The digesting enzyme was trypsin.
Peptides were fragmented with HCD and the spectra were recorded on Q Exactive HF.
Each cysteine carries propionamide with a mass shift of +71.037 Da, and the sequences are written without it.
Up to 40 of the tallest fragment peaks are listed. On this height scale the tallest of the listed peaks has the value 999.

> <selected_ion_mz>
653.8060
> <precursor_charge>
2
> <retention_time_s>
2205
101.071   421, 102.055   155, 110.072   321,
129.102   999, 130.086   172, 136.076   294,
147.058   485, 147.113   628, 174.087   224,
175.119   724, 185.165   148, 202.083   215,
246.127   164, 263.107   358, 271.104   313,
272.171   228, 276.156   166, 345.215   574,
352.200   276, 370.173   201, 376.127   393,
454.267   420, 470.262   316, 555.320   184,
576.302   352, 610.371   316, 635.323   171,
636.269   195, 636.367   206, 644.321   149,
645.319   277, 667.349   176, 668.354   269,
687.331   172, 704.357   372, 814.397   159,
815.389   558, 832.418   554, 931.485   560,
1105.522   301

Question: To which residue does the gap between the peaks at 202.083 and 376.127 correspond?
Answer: Between the peaks lies a gap of 174.044, matching cysteine (C) with propionamide, for which the residue mass is 174.046.

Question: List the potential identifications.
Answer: NSCVQQSDNLK (99%)

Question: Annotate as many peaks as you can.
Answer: 101.071 imm. Q | 129.102 y1-H2O | 130.086 y1-NH3 | 147.113 y1 | 174.087 a2 | 202.083 b2 | 376.127 b3 | 576.302 y5 | 687.331 y6-NH3 | 704.357 y6 | 814.397 y7-H2O | 815.389 y7-NH3 | 832.418 y7 | 931.485 y8 | 1105.522 y9

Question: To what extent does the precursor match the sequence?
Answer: The theoretical value, m/z 653.8064, yields a relative error of -0.7 ppm.